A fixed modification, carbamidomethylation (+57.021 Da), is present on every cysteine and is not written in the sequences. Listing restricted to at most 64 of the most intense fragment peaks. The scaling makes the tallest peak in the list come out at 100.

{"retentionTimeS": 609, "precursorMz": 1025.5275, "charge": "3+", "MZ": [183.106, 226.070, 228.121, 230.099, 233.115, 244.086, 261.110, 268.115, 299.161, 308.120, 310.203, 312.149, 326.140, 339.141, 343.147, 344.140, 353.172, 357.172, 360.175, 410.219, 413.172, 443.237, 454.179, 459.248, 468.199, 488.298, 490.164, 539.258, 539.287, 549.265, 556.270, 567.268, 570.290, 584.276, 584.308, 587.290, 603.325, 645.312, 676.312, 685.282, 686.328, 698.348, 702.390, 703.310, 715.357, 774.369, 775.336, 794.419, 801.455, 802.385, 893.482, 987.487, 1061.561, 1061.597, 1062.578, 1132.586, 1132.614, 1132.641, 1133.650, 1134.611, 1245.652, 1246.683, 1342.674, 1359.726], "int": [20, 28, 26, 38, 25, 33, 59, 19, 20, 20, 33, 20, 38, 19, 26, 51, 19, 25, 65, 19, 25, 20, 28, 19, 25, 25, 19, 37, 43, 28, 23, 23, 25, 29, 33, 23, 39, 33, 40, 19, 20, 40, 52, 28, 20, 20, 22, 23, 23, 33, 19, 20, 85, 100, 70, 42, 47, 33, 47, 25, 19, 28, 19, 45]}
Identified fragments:
mz,ion
488.298,y4
603.325,y5
702.390,y6
801.455,y7
1061.597,y9
1132.614,y10
1359.726,y12
584.308,b6
794.419,b8
893.482,b9
1132.586,y20-NH3(2+)
468.199,b5-NH3
567.268,b6-NH3
Leading candidate: GALNEVPIVYNQTSTQNIAPYVVDEVLK (possible)
Observed mass: 3073.561 Da

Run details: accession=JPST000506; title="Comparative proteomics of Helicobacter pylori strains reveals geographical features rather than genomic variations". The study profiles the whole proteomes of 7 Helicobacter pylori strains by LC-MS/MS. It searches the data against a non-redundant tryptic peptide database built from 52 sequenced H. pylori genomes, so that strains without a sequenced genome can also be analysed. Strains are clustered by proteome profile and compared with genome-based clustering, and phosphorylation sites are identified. The sample: organism: Helicobacter pylori. Peptides were generated by digestion with trypsin.